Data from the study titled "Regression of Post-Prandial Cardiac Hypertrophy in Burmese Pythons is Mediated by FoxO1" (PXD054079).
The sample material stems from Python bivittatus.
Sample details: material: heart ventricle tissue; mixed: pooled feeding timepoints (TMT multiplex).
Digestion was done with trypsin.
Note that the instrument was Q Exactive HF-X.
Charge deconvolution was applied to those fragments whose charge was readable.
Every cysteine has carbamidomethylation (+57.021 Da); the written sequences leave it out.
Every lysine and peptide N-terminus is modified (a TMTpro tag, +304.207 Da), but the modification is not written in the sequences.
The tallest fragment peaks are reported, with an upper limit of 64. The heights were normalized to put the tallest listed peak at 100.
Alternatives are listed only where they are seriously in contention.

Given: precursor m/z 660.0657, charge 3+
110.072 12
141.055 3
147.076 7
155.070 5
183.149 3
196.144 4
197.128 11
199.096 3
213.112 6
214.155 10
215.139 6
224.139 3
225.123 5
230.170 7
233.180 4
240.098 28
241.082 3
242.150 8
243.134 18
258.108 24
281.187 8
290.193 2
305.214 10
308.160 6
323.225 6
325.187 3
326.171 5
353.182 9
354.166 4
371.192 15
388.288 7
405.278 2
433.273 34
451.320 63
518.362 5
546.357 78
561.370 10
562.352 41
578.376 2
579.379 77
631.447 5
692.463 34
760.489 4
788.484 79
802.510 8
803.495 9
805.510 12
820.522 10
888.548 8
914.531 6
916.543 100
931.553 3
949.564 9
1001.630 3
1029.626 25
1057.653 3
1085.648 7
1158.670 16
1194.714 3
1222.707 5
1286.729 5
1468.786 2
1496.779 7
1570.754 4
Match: QLLEQIEQIQK
Confidence: 99%
Mods: only the fixed ones | Chemical formula: C76[13C]14H154N18[15N]4O26 | Matched intensity: 83% | Bond coverage: 9 of 10
Peak identities:
214.155 → int QI-CO
215.139 → int LE-CO
225.123 → int LE-H2O
240.098 → int EQ-H2O
242.150 → int QI
243.134 → int LE
258.108 → int EQ
290.193 → y2++
305.214 → tag ion
353.182 → int LEQ-H2O
371.192 → int LEQ
405.278 → a1
433.273 → b1
451.320 → y1
518.362 → a2
546.357 → b2
561.370 → y2-H2O
562.352 → y2-NH3
579.379 → y2
631.447 → a3
692.463 → y3
760.489 → a4
788.484 → b4
802.510 → y4-H2O
803.495 → y4-NH3
820.522 → y4
888.548 → a5
916.543 → b5
931.553 → y5-H2O
949.564 → y5
1001.630 → a6
1029.626 → b6
1158.670 → b7
1286.729 → b8